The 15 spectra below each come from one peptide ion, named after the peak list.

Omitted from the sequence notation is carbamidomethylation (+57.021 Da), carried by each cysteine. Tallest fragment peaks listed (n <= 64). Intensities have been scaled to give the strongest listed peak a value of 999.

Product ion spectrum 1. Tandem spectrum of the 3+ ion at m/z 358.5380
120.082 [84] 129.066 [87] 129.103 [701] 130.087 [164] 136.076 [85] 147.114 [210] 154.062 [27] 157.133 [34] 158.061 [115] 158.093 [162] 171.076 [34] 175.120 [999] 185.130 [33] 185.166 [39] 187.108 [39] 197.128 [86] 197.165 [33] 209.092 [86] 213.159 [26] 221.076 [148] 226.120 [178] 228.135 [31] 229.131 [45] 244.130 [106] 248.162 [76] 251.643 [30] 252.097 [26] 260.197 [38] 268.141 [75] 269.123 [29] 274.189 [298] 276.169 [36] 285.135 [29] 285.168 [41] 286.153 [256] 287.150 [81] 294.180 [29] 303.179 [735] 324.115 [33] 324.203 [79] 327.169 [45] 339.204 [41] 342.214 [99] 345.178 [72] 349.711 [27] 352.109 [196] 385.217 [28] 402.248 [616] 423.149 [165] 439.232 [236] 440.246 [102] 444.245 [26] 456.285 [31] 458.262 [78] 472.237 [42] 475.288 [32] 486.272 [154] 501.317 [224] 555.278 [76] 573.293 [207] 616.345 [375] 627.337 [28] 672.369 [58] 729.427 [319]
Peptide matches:
  TDKIDVVQR | 0.99
Modified residues: none; Chemical formula: C45H80N14O16; Calculated monoisotopic mass: 1072.5877 Da; Mass error: +4.2 ppm
Labelled peaks: 175.120 = y(1); 303.179 = y(2); 402.248 = y(3); 501.317 = y(4); 616.345 = y(5); 729.427 = y(6); 345.178 = b(3); 458.262 = b(4); 573.293 = b(5); 287.150 = b(5)²⁺; 672.369 = b(6); 158.093 = y(1)-NH3; 285.168 = y(2)-H2O; 286.153 = y(2)-NH3; 385.217 = y(3)-NH3; 327.169 = b(3)-H2O; 555.278 = b(5)-H2O; 228.135 = internal VQ; 244.130 = internal DK; 456.285 = internal KIDV

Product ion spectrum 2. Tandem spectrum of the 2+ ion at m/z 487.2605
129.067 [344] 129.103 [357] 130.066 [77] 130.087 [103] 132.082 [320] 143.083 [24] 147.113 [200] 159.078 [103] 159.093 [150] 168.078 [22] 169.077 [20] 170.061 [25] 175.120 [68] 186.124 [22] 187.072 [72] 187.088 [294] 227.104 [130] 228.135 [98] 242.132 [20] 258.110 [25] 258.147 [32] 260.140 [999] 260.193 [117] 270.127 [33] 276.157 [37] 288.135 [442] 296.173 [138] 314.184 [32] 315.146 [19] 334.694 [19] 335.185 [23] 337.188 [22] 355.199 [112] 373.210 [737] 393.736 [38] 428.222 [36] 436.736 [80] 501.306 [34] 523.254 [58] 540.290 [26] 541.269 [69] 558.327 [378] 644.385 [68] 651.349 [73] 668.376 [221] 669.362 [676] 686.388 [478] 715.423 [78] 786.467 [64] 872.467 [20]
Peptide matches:
  TWQGKPEK | 0.99
Modified residues: none; Chemical formula: C44H68N12O13; Calculated monoisotopic mass: 972.5029 Da; Mass error: +3.7 ppm
Labelled peaks: 147.113 = y(1); 276.157 = y(2); 373.210 = y(3); 501.306 = y(4); 558.327 = y(5); 686.388 = y(6); 872.467 = y(7); 436.736 = y(7)²⁺; 288.135 = b(2); 129.103 = y(1)-H2O; 130.087 = y(1)-NH3; 258.147 = y(2)-H2O; 355.199 = y(3)-H2O; 668.376 = y(6)-H2O; 669.362 = y(6)-NH3; 334.694 = y(6)-H2O²⁺; 335.185 = y(6)-NH3²⁺; 428.222 = y(7)-NH3²⁺; 270.127 = b(2)-H2O; 260.140 = a(2); 186.124 = internal GK; 227.104 = internal PE; 314.184 = internal QGK; 315.146 = internal WQ; 159.093 = immonium W

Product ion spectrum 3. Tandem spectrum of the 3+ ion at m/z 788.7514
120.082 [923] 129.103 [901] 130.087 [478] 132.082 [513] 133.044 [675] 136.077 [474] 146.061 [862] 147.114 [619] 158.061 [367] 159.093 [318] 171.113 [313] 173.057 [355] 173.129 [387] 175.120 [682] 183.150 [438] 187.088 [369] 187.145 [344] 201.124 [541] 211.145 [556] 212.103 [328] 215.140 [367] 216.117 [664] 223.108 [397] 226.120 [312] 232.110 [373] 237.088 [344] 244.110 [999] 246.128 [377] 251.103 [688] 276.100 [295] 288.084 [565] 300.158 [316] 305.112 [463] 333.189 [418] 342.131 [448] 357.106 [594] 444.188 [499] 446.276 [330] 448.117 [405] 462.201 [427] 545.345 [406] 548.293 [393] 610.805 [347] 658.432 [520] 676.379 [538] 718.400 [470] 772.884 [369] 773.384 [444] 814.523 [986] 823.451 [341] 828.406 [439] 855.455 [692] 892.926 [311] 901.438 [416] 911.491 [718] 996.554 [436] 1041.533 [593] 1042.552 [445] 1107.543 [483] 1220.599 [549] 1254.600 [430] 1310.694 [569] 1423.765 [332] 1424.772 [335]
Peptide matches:
  GWEGIGLEVITEEKFPEFKR | 0.90
Modified residues: none; Chemical formula: C110H166N26O32; Calculated monoisotopic mass: 2363.2161 Da; Mass error: +6.9 ppm
Labelled peaks: 175.120 = y(1); 676.379 = y(5); 823.451 = y(6); 1310.694 = y(10); 1423.765 = y(11); 911.491 = y(15)²⁺; 996.554 = y(17)²⁺; 244.110 = b(2); 216.117 = a(2); 300.158 = internal EGI; 120.082 = immonium F; 159.093 = immonium W; 1424.772 = y(11)+i

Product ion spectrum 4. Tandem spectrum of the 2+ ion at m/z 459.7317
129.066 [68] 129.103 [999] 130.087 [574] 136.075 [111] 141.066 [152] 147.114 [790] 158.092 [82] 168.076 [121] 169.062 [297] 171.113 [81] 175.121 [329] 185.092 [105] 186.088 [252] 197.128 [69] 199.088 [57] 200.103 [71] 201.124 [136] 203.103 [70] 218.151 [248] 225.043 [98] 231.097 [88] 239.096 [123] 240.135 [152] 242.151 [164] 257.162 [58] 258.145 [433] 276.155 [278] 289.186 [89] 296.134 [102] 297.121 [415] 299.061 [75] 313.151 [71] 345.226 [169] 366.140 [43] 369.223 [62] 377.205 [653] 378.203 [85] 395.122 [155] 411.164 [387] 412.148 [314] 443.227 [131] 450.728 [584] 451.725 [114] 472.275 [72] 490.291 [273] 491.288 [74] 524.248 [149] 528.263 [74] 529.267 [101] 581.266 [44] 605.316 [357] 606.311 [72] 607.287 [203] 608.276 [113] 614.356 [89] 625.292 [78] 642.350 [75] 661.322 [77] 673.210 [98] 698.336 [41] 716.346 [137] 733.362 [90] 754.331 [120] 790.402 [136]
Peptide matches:
  QGQDLTEK | 0.99
Modified residues: none; Chemical formula: C37H63N11O16; Calculated monoisotopic mass: 917.4454 Da; Mass error: +3.7 ppm
Labelled peaks: 147.114 = y(1); 276.155 = y(2); 377.205 = y(3); 490.291 = y(4); 605.316 = y(5); 733.362 = y(6); 790.402 = y(7); 186.088 = b(2); 129.103 = y(1)-H2O; 130.087 = y(1)-NH3; 258.145 = y(2)-H2O; 472.275 = y(4)-H2O; 716.346 = y(6)-NH3; 168.076 = b(2)-H2O; 169.062 = b(2)-NH3; 296.134 = b(3)-H2O; 297.121 = b(3)-NH3; 411.164 = b(4)-H2O; 412.148 = b(4)-NH3; 524.248 = b(5)-H2O; 625.292 = b(6)-H2O; 754.331 = b(7)-H2O; 158.092 = a(2); 450.728 = precursor-H2O²⁺; 203.103 = internal TE-CO; 231.097 = internal TE

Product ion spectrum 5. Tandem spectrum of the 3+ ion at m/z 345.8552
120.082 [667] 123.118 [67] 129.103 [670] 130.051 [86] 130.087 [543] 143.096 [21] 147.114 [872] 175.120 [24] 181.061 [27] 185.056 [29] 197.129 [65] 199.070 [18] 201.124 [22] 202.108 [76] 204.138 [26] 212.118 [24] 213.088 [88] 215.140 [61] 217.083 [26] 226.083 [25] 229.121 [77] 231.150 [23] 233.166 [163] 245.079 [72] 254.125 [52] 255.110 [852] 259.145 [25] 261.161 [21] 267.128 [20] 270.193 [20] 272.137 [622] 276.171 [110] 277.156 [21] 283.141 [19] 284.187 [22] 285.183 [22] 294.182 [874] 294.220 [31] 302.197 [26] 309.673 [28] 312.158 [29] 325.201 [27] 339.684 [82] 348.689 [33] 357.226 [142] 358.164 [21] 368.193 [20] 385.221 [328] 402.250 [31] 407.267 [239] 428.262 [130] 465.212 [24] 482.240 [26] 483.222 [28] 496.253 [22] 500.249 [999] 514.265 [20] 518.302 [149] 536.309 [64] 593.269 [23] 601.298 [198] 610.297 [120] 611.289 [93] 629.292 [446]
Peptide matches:
  DRLDELFK | 0.99
Modified residues: none; Chemical formula: C46H74N12O15; Calculated monoisotopic mass: 1034.5397 Da; Mass error: +4.0 ppm
Labelled peaks: 147.114 = y(1); 294.182 = y(2); 407.267 = y(3); 204.138 = y(3)²⁺; 536.309 = y(4); 272.137 = b(2); 385.221 = b(3); 500.249 = b(4); 629.292 = b(5); 129.103 = y(1)-H2O; 130.087 = y(1)-NH3; 276.171 = y(2)-H2O; 277.156 = y(2)-NH3; 518.302 = y(4)-H2O; 254.125 = b(2)-H2O; 255.110 = b(2)-NH3; 368.193 = b(3)-NH3; 482.240 = b(4)-H2O; 483.222 = b(4)-NH3; 357.226 = a(3); 601.298 = a(5); 201.124 = internal LD-CO; 217.083 = internal DE-CO; 229.121 = internal LD; 233.166 = internal LF-CO; 245.079 = internal DE; 261.161 = internal LF; 270.193 = internal RL; 358.164 = internal LDE; 514.265 = internal RLDE; 120.082 = immonium F

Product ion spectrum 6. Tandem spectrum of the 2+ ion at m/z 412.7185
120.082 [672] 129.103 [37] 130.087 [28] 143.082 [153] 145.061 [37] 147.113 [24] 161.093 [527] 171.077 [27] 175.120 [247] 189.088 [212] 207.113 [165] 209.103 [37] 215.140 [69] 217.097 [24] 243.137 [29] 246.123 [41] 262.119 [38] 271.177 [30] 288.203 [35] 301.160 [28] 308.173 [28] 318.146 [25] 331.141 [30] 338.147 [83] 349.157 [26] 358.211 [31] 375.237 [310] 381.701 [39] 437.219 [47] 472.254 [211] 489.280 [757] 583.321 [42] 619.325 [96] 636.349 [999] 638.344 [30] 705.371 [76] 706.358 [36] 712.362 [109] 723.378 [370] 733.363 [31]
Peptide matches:
  TSFNSIR | 0.99
Modified residues: none; Chemical formula: C35H57N11O12; Calculated monoisotopic mass: 823.4188 Da; Mass error: +4.4 ppm
Labelled peaks: 175.120 = y(1); 288.203 = y(2); 375.237 = y(3); 489.280 = y(4); 636.349 = y(5); 723.378 = y(6); 189.088 = b(2); 271.177 = y(2)-NH3; 358.211 = y(3)-NH3; 472.254 = y(4)-NH3; 619.325 = y(5)-NH3; 705.371 = y(6)-H2O; 706.358 = y(6)-NH3; 171.077 = b(2)-H2O; 318.146 = b(3)-H2O; 161.093 = a(2); 262.119 = internal FN; 120.082 = immonium F

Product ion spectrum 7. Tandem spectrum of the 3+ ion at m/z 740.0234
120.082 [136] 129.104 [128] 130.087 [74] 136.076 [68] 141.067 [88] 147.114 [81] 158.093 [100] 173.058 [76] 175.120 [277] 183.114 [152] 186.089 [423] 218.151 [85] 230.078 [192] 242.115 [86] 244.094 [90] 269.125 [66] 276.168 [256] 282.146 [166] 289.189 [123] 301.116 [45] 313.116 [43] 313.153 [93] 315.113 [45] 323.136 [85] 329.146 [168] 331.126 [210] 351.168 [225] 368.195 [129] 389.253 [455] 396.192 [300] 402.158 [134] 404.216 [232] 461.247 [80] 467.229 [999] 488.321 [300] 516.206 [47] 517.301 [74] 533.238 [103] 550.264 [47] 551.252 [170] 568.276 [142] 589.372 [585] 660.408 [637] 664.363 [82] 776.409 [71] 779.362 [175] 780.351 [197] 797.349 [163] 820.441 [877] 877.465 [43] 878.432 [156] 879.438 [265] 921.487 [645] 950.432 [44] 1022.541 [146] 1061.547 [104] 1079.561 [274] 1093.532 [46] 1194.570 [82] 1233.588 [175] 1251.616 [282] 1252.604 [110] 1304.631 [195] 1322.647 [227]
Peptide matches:
  (-17.03)-QVANATNDVAGDGTTCATVLTR | 0.99
Modified residues: cyclisation to pyroglutamate on the N-terminus; Chemical formula: C89H148N28O36S; Calculated monoisotopic mass: 2217.0332 Da; Mass error: +6.8 ppm
Labelled peaks: 175.120 = y(1); 276.168 = y(2); 389.253 = y(3); 488.321 = y(4); 589.372 = y(5); 660.408 = y(6); 820.441 = y(7); 921.487 = y(8); 461.247 = y(8)²⁺; 1022.541 = y(9); 1079.561 = y(10); 1194.570 = y(11); 1251.616 = y(12); 1322.647 = y(13); 282.146 = b(3); 396.192 = b(4); 467.229 = b(5); 568.276 = b(6); 797.349 = b(8); 158.093 = y(1)-NH3; 1061.547 = y(10)-H2O; 1233.588 = y(12)-H2O; 1304.631 = y(13)-H2O; 550.264 = b(6)-H2O; 551.252 = b(6)-NH3; 950.432 = b(10)-NH3; 183.114 = a(2); 368.195 = a(4); 173.058 = internal GD; 186.089 = internal AN; 230.078 = internal ND; 244.094 = internal AGD; 301.116 = internal AGDG; 313.116 = internal TND-H2O; 329.146 = internal NDV; 331.126 = internal TND

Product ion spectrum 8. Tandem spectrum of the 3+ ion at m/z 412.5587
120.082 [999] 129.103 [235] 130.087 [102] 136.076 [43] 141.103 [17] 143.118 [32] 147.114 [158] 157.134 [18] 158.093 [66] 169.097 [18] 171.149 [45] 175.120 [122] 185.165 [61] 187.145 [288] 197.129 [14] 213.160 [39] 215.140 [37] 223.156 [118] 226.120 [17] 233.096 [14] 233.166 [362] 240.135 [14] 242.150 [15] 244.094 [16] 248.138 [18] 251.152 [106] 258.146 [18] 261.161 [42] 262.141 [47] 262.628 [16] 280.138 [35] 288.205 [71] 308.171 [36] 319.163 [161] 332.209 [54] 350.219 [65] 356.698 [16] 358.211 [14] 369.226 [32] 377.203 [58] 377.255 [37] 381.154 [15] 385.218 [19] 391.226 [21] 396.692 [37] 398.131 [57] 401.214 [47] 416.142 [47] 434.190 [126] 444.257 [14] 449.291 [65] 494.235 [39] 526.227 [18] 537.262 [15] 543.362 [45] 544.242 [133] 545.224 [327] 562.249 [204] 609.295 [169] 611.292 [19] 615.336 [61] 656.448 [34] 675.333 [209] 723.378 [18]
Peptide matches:
  HIVVLDHQM(+15.99)K | 0.90
Modified residues: oxidation on M9; Chemical formula: C54H90N16O15S; Calculated monoisotopic mass: 1234.6492 Da; Mass error: +4.1 ppm
Labelled peaks: 147.114 = y(1); 280.138 = y(4)²⁺; 251.152 = b(2); 350.219 = b(3); 449.291 = b(4); 129.103 = y(1)-H2O; 130.087 = y(1)-NH3; 358.211 = y(3)-CH4SO; 248.138 = y(4)-CH4SO²⁺; 332.209 = b(3)-H2O; 223.156 = a(2); 391.226 = precursor-CH4SO³⁺

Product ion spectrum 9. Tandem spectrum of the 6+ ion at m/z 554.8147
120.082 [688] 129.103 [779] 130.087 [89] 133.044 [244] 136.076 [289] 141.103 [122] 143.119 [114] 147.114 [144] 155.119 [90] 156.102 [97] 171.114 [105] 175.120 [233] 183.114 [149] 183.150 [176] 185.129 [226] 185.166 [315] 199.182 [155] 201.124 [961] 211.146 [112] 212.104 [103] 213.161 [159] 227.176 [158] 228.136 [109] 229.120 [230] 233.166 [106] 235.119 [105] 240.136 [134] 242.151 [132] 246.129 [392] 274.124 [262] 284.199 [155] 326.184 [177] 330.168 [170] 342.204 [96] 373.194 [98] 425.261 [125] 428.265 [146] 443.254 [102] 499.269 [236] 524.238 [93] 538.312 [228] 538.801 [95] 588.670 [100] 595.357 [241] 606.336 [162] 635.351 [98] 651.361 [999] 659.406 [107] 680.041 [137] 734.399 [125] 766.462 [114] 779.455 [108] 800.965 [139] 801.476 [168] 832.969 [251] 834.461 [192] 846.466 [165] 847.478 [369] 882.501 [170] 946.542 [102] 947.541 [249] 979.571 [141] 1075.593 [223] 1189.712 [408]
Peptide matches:
  DIIQNHLLQVLCLVAM(+15.99)EKPISLKPEHIR | 0.99
Modified residues: oxidation on M16; Chemical formula: C148H251N41O41S2; Calculated monoisotopic mass: 3322.8258 Da; Mass error: +5.6 ppm
Labelled peaks: 175.120 = y(1); 425.261 = y(3); 651.361 = y(5); 326.184 = y(5)²⁺; 779.455 = y(6); 979.571 = y(8); 1189.712 = y(10); 595.357 = y(10)²⁺; 659.406 = y(11)²⁺; 832.969 = y(14)²⁺; 882.501 = y(15)²⁺; 588.670 = y(15)³⁺; 229.120 = b(2); 342.204 = b(3); 834.461 = b(7); 947.541 = b(8); 1075.593 = b(9); 538.312 = y(9)-NH3²⁺; 800.965 = y(14)-CH4SO²⁺; 201.124 = a(2); 284.199 = internal LVA; 373.194 = internal VLC; 133.044 = immonium C(cam)

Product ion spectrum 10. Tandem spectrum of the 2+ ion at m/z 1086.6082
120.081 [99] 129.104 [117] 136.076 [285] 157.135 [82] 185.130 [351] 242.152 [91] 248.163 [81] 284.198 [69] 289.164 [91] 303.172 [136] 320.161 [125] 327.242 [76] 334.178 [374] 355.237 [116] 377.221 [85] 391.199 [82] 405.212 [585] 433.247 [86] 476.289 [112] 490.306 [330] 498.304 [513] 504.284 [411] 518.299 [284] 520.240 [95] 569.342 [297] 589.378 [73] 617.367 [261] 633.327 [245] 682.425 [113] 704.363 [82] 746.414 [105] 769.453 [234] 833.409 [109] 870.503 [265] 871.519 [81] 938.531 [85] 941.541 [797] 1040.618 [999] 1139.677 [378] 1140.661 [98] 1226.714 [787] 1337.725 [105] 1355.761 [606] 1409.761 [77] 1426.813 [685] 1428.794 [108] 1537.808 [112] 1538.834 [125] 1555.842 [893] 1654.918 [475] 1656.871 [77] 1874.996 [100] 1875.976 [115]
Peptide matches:
  LAIGYVEAESVVATSLAHLTK | 0.99
Modified residues: none; Chemical formula: C98H162N24O31; Calculated monoisotopic mass: 2171.1838 Da; Mass error: +8.3 ppm
Labelled peaks: 248.163 = y(2); 498.304 = y(4); 569.342 = y(5); 682.425 = y(6); 769.453 = y(7); 870.503 = y(8); 941.541 = y(9); 1040.618 = y(10); 1139.677 = y(11); 1226.714 = y(12); 1355.761 = y(13); 1426.813 = y(14); 1555.842 = y(15); 1654.918 = y(16); 1874.996 = y(18); 185.130 = b(2); 355.237 = b(4); 518.299 = b(5); 617.367 = b(6); 746.414 = b(7); 129.104 = y(1)-H2O; 1337.725 = y(13)-H2O; 1409.761 = y(14)-NH3; 1537.808 = y(15)-H2O; 1538.834 = y(15)-NH3; 1656.871 = b(17)-H2O; 157.135 = a(2); 327.242 = a(4); 490.306 = a(5); 242.152 = internal AIG; 320.161 = internal GYV; 334.178 = internal IGY; 405.212 = internal AIGY; 433.247 = internal IGYV; 136.076 = immonium Y

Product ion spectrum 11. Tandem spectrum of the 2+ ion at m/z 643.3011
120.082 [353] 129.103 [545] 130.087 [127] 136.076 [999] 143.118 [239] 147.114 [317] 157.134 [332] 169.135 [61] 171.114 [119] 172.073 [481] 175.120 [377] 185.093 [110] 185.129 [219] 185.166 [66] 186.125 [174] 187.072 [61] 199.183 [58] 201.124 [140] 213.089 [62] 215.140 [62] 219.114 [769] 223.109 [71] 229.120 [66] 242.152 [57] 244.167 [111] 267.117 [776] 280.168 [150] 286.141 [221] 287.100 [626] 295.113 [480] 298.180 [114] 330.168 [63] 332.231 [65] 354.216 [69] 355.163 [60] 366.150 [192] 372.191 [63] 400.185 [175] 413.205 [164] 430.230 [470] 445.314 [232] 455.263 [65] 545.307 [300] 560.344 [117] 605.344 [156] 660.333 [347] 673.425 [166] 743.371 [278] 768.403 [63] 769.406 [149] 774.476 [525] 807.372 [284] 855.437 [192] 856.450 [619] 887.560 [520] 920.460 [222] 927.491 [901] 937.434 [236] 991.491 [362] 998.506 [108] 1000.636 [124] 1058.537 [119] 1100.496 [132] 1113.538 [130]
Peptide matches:
  YMALM(+15.99)DLQER | 0.99
Modified residues: oxidation on M5; Chemical formula: C54H88N14O18S2; Calculated monoisotopic mass: 1284.5842 Da; Mass error: +2.6 ppm
Labelled peaks: 175.120 = y(1); 545.307 = y(4); 660.333 = y(5); 807.372 = y(6); 920.460 = y(7); 991.491 = y(8); 295.113 = b(2); 366.150 = b(3); 743.371 = y(6)-CH4SO; 927.491 = y(8)-CH4SO; 1058.537 = y(9)-CH4SO; 267.117 = a(2); 136.076 = immonium Y

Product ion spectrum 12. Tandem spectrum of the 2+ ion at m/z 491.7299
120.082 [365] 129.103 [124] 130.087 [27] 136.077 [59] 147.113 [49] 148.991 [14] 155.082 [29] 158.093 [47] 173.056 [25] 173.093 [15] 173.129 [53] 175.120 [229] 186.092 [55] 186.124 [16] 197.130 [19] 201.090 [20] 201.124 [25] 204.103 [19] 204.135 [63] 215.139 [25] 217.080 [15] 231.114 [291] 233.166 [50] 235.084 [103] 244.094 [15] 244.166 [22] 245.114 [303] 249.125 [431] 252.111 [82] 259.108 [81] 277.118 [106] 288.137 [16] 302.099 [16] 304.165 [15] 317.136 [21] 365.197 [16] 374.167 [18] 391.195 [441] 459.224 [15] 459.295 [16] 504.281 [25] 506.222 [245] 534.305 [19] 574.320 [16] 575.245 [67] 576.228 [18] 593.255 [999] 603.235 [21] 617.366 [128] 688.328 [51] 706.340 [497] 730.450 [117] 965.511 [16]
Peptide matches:
  EFLSDSER | 0.99
Modified residues: none; Chemical formula: C41H63N11O17; Calculated monoisotopic mass: 981.4403 Da; Mass error: +5.0 ppm
Labelled peaks: 175.120 = y(1); 304.165 = y(2); 391.195 = y(3); 506.222 = y(4); 593.255 = y(5); 706.340 = y(6); 277.118 = b(2); 158.093 = y(1)-NH3; 374.167 = y(3)-NH3; 575.245 = y(5)-H2O; 576.228 = y(5)-NH3; 688.328 = y(6)-H2O; 259.108 = b(2)-H2O; 459.224 = b(4)-H2O; 249.125 = a(2); 173.129 = internal LS-CO; 201.124 = internal LS; 120.082 = immonium F

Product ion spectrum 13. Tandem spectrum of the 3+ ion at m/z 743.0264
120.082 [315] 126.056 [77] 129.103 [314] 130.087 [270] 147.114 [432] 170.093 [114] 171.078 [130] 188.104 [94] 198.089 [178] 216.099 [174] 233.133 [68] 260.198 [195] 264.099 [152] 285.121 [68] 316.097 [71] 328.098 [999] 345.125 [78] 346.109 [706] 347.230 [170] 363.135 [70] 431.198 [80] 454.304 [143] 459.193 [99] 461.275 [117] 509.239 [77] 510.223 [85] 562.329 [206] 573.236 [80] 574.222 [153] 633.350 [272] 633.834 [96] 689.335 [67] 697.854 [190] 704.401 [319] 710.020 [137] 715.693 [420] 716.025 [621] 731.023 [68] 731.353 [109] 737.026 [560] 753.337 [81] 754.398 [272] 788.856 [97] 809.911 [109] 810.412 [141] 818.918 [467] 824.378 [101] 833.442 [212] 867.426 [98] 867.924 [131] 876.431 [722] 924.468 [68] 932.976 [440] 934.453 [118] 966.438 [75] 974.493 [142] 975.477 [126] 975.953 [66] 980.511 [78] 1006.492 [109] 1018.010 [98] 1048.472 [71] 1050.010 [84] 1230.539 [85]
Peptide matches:
  QSM(+15.99)LDEIEREFEAATNSLK | 0.99
Modified residues: oxidation on M3; Chemical formula: C93H151N25O36S; Calculated monoisotopic mass: 2226.0474 Da; Mass error: +4.5 ppm
Labelled peaks: 147.114 = y(1); 260.198 = y(2); 347.230 = y(3); 461.275 = y(4); 562.329 = y(5); 704.401 = y(7); 833.442 = y(8); 980.511 = y(9); 697.854 = y(12)²⁺; 754.398 = y(13)²⁺; 818.918 = y(14)²⁺; 876.431 = y(15)²⁺; 932.976 = y(16)²⁺; 1006.492 = y(17)²⁺; 1050.010 = y(18)²⁺; 216.099 = b(2); 363.135 = b(3); 129.103 = y(1)-H2O; 130.087 = y(1)-NH3; 689.335 = y(12)-NH3²⁺; 809.911 = y(14)-H2O²⁺; 810.412 = y(14)-NH3²⁺; 867.426 = y(15)-H2O²⁺; 867.924 = y(15)-NH3²⁺; 924.468 = y(16)-NH3²⁺; 974.493 = y(17)-CH4SO²⁺; 1018.010 = y(18)-CH4SO²⁺; 198.089 = b(2)-H2O; 345.125 = b(3)-H2O; 346.109 = b(3)-NH3; 459.193 = b(4)-NH3; 573.236 = b(5)-H2O; 574.222 = b(5)-NH3; 1230.539 = b(10)-NH3; 753.337 = b(12)-H2O²⁺; 788.856 = b(13)-H2O²⁺; 824.378 = b(14)-H2O²⁺; 188.104 = a(2); 737.026 = precursor-H2O³⁺; 120.082 = immonium F

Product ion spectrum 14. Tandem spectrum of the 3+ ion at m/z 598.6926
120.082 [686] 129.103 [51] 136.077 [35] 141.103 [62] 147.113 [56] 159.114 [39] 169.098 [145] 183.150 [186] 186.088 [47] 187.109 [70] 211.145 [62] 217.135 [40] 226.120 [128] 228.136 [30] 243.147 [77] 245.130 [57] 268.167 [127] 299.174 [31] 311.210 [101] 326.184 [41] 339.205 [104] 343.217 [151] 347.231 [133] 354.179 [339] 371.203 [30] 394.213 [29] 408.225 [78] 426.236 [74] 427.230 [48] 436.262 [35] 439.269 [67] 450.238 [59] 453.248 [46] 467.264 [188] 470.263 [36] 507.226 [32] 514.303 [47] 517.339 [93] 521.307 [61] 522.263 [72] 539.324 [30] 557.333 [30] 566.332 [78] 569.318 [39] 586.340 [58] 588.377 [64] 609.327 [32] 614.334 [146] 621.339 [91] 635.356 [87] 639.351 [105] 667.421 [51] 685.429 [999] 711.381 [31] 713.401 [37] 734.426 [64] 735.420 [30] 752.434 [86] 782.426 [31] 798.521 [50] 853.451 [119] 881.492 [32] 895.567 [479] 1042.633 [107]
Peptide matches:
  VSVPAGQIFPIPAGISLK | 0.99
Modified residues: none; Chemical formula: C85H140N20O22; Calculated monoisotopic mass: 1793.0451 Da; Mass error: +6.0 ppm
Labelled peaks: 147.113 = y(1); 347.231 = y(3); 517.339 = y(5); 588.377 = y(6); 685.429 = y(7); 343.217 = y(7)²⁺; 798.521 = y(8); 895.567 = y(9); 1042.633 = y(10); 187.109 = b(2); 639.351 = b(7); 752.434 = b(8); 129.103 = y(1)-H2O; 667.421 = y(7)-H2O; 169.098 = b(2)-H2O; 268.167 = b(3)-H2O; 436.262 = b(5)-H2O; 621.339 = b(7)-H2O; 734.426 = b(8)-H2O; 881.492 = b(9)-H2O; 159.114 = a(2); 183.150 = internal PI-CO; 186.088 = internal GQ; 211.145 = internal PI; 217.135 = internal FP-CO; 226.120 = internal PAG; 245.130 = internal FP; 299.174 = internal GQI; 339.205 = internal IPAG; 354.179 = internal PAGQ; 426.236 = internal PAGIS; 467.264 = internal PAGQI; 539.324 = internal PAGISL; 614.334 = internal PAGQIF; 120.082 = immonium F

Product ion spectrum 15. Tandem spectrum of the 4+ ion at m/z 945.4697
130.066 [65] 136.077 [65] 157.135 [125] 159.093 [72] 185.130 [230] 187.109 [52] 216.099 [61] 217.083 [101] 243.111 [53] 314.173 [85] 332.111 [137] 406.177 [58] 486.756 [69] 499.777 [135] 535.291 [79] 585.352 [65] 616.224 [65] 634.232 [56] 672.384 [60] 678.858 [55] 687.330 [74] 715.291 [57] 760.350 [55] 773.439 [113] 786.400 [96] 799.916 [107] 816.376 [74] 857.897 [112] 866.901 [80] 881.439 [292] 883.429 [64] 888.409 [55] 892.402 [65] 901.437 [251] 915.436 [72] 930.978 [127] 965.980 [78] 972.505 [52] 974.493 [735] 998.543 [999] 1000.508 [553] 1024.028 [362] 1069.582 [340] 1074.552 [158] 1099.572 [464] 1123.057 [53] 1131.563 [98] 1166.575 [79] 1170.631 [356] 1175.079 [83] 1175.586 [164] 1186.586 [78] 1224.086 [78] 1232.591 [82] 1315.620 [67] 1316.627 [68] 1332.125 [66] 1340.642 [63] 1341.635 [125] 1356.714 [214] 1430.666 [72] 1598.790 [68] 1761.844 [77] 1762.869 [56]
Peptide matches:
  LAETQDKDVVSEDSNTVSVYNQWTAPQTSGQRPK | 0.99
Modified residues: none; Chemical formula: C160H252N46O60; Calculated monoisotopic mass: 3777.8082 Da; Mass error: +11.0 ppm
Labelled peaks: 585.352 = y(5); 672.384 = y(6); 773.439 = y(7); 998.543 = y(9); 499.777 = y(9)²⁺; 1069.582 = y(10); 535.291 = y(10)²⁺; 1170.631 = y(11); 1356.714 = y(12); 678.858 = y(12)²⁺; 1598.790 = y(14); 799.916 = y(14)²⁺; 881.439 = y(15)²⁺; 930.978 = y(16)²⁺; 974.493 = y(17)²⁺; 1024.028 = y(18)²⁺; 1074.552 = y(19)²⁺; 1131.563 = y(20)²⁺; 1175.079 = y(21)²⁺; 1232.591 = y(22)²⁺; 1340.642 = y(24)²⁺; 185.130 = b(2); 314.173 = b(3); 786.400 = b(7); 901.437 = b(8); 1000.508 = b(9); 1099.572 = b(10); 1186.586 = b(11); 1430.666 = b(13); 816.376 = b(15)²⁺; 866.901 = b(16)²⁺; 965.980 = y(17)-NH3²⁺; 1123.057 = y(20)-NH3²⁺; 1166.575 = y(21)-NH3²⁺; 1224.086 = y(22)-NH3²⁺; 1332.125 = y(24)-NH3²⁺; 883.429 = b(8)-H2O; 857.897 = b(16)-H2O²⁺; 157.135 = a(2); 972.505 = a(9); 187.109 = internal VS; 216.099 = internal NT; 217.083 = internal SE; 243.111 = internal NQ; 332.111 = internal SED; 406.177 = internal YNQ; 136.077 = immonium Y; 159.093 = immonium W; 1175.586 = y(21)²⁺+i

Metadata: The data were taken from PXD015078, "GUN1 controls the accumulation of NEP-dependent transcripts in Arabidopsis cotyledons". The sample was taken from Arabidopsis thaliana. The proteins underwent trypsin digestion. For these measurements the instrument was Q Exactive.